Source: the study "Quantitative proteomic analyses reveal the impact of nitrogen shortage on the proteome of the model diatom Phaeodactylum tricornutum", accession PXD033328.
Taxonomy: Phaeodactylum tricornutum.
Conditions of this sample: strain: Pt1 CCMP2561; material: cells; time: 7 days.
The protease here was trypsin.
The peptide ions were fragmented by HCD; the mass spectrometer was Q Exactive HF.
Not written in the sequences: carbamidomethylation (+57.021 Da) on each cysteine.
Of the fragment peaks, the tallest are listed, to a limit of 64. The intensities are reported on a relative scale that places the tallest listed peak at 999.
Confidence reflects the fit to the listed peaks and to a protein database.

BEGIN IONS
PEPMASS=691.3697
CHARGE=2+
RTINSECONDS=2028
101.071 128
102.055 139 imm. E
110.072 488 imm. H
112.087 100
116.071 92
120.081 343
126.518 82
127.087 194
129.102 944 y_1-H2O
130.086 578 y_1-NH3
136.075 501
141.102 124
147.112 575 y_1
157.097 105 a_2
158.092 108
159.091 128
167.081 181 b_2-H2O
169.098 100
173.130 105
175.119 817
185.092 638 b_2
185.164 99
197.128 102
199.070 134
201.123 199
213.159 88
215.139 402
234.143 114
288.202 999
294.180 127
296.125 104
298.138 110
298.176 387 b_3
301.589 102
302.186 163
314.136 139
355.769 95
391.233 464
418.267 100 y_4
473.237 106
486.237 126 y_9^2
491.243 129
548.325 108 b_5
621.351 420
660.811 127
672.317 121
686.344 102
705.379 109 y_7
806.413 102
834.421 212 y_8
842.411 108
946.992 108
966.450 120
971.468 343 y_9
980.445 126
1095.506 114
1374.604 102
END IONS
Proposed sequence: [+42.0106]-AALLHEASEATVK
Chance of being right: 0.80
Neutral mass: 1380.725 Da